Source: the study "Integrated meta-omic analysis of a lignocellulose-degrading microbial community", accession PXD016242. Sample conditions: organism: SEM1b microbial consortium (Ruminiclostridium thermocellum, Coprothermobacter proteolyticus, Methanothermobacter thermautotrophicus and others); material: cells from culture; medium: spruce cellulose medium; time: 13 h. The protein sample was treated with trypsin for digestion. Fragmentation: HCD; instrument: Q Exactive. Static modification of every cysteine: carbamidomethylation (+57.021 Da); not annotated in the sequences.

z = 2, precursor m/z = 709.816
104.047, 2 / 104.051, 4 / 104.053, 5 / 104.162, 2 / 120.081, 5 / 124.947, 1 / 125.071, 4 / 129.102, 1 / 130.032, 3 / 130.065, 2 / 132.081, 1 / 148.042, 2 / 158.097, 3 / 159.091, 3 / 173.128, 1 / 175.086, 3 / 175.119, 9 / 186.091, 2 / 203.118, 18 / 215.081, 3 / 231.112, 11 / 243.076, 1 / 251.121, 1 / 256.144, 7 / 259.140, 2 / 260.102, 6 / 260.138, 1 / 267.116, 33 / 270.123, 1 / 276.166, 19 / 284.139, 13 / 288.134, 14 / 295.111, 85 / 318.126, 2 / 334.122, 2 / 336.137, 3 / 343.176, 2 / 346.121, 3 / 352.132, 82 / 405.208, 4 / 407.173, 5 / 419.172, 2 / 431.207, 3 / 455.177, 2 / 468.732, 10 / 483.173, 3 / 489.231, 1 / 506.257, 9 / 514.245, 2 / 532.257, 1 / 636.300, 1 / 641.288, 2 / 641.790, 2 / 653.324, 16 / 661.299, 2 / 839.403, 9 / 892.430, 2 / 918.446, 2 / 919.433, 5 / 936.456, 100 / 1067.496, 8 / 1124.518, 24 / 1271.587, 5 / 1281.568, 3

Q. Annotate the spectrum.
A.
104.053: immonium M
120.081: immonium F
159.091: immonium W
175.119: y1
231.112: b2-CH4SO
256.144: int PW-CO
259.140: y2-NH3
267.116: a2
276.166: y2
284.139: int PW
288.134: b3-CH4SO
295.111: b2
334.122: b3-H2O
336.137: int FGM
352.132: b3
405.208: y3
419.172: b4-CH4SO
431.207: int PWF
455.177: a4
468.732: y7(2+)
483.173: b4
489.231: y4-NH3
506.257: y4
532.257: int PWFT
636.300: y10(2+)
653.324: y5
661.299: int PWFTE
839.403: y6
918.446: y7-H2O
919.433: y7-NH3
936.456: y7
1067.496: y8
1124.518: y9
1271.587: y10

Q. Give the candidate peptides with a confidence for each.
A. M(ox)FGMPWFTETR (99%)